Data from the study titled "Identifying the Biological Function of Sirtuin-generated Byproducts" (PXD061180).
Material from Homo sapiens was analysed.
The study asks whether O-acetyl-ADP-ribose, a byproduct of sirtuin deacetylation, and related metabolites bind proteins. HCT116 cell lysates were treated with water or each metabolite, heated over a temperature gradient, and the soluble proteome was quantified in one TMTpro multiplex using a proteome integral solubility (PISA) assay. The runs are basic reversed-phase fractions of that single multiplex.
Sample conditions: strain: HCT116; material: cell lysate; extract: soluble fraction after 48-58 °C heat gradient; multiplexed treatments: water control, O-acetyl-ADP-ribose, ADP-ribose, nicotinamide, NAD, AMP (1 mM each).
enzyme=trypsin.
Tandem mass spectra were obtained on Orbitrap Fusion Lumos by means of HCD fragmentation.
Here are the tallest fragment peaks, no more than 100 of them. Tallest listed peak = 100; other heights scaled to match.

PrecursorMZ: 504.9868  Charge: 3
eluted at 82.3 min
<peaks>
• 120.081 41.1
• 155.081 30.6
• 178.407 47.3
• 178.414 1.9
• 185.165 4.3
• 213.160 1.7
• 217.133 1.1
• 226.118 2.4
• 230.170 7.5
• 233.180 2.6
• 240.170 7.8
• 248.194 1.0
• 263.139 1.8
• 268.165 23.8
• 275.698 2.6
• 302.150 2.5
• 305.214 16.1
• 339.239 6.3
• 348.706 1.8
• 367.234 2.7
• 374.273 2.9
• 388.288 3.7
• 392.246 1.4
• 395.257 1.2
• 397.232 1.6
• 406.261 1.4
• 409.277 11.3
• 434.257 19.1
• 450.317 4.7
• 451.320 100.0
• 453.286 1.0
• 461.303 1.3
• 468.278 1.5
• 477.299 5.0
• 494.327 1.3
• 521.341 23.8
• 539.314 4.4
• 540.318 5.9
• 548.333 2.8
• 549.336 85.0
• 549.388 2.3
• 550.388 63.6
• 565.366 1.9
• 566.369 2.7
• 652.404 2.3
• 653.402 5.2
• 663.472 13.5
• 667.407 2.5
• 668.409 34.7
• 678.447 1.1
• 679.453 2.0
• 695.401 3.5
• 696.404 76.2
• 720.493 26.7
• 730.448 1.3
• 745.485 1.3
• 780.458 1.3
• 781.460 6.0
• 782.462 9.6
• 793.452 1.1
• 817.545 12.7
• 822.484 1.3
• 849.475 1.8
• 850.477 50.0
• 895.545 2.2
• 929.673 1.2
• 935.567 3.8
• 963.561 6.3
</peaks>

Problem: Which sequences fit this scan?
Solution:
- [TMTpro]-PFFPGLVK[TMTpro]: 99%

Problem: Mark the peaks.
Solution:
120.08 immonium F
155.08 int(PG)
185.17 int(LV-CO)
213.16 int(LV)
268.17 int(PGL)
275.70 y2++
302.15 int(FPG)
305.21 tag ion
367.23 int(PGLV)
374.27 a1
409.28 y5++
451.32 y1
521.34 a2
549.34 b2
550.39 y2
663.47 y3
668.41 a3
696.40 b3
720.49 y4
793.45 b4
817.55 y5
822.48 a5
850.48 b5
935.57 a6
963.56 b6